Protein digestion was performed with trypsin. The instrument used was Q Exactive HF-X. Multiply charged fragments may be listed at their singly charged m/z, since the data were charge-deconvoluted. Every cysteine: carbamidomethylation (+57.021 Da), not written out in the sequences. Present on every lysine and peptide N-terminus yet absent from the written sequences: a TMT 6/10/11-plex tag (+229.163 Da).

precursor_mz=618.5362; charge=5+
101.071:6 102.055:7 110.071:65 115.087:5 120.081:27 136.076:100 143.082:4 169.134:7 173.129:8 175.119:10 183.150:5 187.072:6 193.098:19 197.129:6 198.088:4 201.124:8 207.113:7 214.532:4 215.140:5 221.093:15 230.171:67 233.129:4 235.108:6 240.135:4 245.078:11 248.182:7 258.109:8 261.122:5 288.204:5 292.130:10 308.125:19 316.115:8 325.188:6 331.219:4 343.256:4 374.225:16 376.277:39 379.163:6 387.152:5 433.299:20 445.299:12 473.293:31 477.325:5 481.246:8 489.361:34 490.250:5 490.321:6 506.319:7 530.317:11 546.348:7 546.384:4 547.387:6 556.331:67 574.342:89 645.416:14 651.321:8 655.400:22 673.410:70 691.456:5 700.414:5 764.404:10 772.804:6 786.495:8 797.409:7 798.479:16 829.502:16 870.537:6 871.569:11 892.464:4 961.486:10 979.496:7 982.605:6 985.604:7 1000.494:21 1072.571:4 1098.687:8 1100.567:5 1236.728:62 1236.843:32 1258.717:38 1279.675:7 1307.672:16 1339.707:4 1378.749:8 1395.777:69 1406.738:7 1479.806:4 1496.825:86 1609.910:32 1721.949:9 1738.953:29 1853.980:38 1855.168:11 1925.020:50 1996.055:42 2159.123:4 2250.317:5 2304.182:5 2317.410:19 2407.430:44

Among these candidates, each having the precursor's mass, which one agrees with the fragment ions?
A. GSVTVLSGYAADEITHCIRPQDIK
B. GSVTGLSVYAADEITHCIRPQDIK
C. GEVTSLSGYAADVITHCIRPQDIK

A - GSVTVLSGYAADEITHCIRPQDIK. Looking at matched b and y ions, we get 19 for A, 17 for B and 9 for C.

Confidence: 0.99
Ions assigned: 376.277 [y1] | 489.361 [y2] | 829.502 [y5] | 985.604 [y6] | 1098.687 [y7] | 1258.717 [y8] | 1395.777 [y9] | 1496.825 [y10] | 1609.910 [y11] | 1738.953 [y12] | 1853.980 [y13] | 1925.020 [y14] | 1996.055 [y15] | 2159.123 [y16] | 374.225 [b2] | 473.293 [b3] | 574.342 [b4] | 673.410 [b5] | 786.495 [b6] | 1378.749 [y9-NH3] | 1479.806 [y10-NH3] | 556.331 [b4-H2O] | 655.400 [b5-H2O] | 445.299 [a3] | 546.348 [a4] | 645.416 [a5] | 115.087 [int. AA-CO] | 143.082 [int. AA] | 173.129 [int. VT-CO] | 187.072 [int. AD] | 193.098 [int. GY-CO] | 197.129 [int. IT-H2O] | 201.124 [int. VT] | 207.113 [int. YA-CO] | 215.140 [int. IT] | 221.093 [int. GY] | 235.108 [int. YA] | 245.078 [int. DE] | 258.109 [int. AAD] | 292.130 [int. GYA] | 308.125 [int. SGY] | 316.115 [int. ADE] | 379.163 [int. SGYA] | 387.152 [int. AADE] | 101.071 [imm Q] | 102.055 [imm E] | 110.071 [imm H] | 136.076 [imm Y] | 230.171 [intact tag]